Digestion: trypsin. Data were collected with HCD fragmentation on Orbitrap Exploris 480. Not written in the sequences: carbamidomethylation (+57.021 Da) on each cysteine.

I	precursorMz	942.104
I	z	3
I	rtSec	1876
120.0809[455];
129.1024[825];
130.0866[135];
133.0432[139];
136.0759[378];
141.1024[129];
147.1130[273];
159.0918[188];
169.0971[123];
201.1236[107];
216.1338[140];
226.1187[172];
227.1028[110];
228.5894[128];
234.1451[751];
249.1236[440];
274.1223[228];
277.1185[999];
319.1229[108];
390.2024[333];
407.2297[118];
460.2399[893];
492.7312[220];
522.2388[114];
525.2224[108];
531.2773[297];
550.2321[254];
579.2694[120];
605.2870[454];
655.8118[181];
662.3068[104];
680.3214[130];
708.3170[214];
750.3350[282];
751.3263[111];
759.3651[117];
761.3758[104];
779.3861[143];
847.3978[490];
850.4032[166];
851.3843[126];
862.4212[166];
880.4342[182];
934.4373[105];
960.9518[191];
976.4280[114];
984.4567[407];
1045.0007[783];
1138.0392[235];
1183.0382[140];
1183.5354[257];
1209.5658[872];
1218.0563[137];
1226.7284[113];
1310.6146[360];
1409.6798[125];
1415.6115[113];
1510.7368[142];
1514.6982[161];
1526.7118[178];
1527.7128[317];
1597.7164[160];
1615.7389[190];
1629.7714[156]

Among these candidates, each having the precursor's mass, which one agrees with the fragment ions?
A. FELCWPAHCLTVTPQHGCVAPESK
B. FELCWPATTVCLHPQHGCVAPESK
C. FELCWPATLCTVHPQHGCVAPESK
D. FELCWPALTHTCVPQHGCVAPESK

A.

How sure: confident, 99%
Fragment assignments: 277.1185 -> b_2 | 460.2399 -> y_4 | 1209.5658 -> y_11 | 129.1024 -> y_1-H2O | 1045.0007 -> y_19 2+ | 234.1451 -> y_2 | 847.3978 -> y_8 | 120.0809 -> imm F | 605.2870 -> y_11 2+ | 249.1236 -> a_2 | 984.4567 -> y_9 | 1310.6146 -> y_12 | 390.2024 -> b_3 | 531.2773 -> y_5 | 147.1130 -> y_1 | 1183.5354 -> b_20 2+ M+1 | 550.2321 -> b_4 | 1138.0392 -> y_20 2+ | 274.1223 -> int. LC | 492.7312 -> y_9 2+ | 708.3170 -> b_11 2+ | 960.9518 -> y_17 2+ | 1615.7389 -> b_13 | 159.0918 -> imm W | 655.8118 -> y_12 2+ | 226.1187 -> int. PQ | 1514.6982 -> b_12 | 1597.7164 -> b_13-H2O | 1510.7368 -> y_14 | 1183.0382 -> b_20 2+ | 216.1338 -> y_2-H2O | 133.0432 -> imm C(cam) | 1218.0563 -> y_21 2+ | 130.0866 -> y_1-NH3 | 680.3214 -> int. PAHCLT | 141.1024 -> int. PA-CO | 1409.6798 -> y_13 | 169.0971 -> int. PA | 579.2694 -> int. PAHCL | 522.2388 -> a_4 | 1415.6115 -> b_11 | 227.1028 -> int. PE | 201.1236 -> int. TV